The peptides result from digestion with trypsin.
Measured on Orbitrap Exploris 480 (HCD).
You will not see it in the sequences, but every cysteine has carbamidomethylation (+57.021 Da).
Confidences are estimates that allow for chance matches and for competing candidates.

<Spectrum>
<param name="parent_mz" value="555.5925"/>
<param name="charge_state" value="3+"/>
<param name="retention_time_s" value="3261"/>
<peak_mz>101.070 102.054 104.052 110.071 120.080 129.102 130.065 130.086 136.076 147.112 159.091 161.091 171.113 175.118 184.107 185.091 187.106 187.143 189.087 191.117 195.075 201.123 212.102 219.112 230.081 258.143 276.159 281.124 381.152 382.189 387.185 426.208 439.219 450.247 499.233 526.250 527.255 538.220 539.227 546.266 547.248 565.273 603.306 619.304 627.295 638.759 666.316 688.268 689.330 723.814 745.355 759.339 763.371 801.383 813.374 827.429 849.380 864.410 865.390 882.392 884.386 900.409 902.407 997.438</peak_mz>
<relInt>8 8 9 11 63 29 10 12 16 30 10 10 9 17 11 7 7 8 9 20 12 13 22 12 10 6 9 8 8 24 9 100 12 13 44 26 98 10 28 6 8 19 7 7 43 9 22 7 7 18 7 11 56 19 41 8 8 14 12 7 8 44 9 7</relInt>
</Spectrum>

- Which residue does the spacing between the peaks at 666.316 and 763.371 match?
  Peak-to-peak difference 97.055; matches proline (P), residue mass 97.053.

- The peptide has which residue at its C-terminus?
  Residue: arginine (R).

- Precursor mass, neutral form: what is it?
  The m/z less the proton mass (1.00728), all multiplied by 3, is 1663.756 Da.

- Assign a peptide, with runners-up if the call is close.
  * TSQM(ox)HSITPTDFAGR (0.99)

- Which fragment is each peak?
  imm(Q) (101.070), imm(M) (104.052), imm(H) (110.071), imm(F) (120.080), a2 (161.091), y1 (175.118), b2 (189.087), y7^2+ (382.189), y4 (450.247), y5 (565.273), y6 (666.316), b6 (688.268), y7-18 (745.355), y7 (763.371), y8 (864.410), b8-18 (884.386), b8 (902.407)
Further peaks fit a co-eluting peptide: NPSWTSYEK, charge 2, m/z 556.25; its peaks: y1 (147.112), b2 (212.102), y3 (439.219), y4 (526.250), y5 (627.295), y6 (813.374), y7 (900.409)